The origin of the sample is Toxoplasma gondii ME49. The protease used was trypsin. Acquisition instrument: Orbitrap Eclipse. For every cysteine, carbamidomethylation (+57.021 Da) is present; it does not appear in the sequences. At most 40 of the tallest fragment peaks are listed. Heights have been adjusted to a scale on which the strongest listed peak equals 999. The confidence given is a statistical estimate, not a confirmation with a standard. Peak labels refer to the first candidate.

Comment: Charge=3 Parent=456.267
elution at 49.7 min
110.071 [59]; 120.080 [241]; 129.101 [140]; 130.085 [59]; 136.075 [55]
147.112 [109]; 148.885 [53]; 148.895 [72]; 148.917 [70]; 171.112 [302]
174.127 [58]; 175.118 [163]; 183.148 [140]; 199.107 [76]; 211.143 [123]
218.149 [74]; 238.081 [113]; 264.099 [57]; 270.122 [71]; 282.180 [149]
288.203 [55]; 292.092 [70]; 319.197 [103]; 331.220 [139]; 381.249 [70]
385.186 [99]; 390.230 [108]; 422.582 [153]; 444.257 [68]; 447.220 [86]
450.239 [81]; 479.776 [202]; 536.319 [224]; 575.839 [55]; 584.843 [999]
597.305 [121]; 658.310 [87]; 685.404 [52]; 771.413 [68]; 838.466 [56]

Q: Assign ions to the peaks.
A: y1 = 175.118, y2 = 331.220, y8++ = 444.257, y9++ = 479.776, y10++ = 536.319, y11++ = 584.843, y11+++ = 390.230, y12+++ = 422.582, b2 = 199.107, y7-NH3 = 771.413, y11-H2O++ = 575.839, a2 = 171.112, int. PL-CO = 183.148, int. PL = 211.143, int. PLA = 282.180, int. PLAV = 381.249

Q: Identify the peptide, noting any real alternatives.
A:
1. TPPLAVLTAGDRR 99%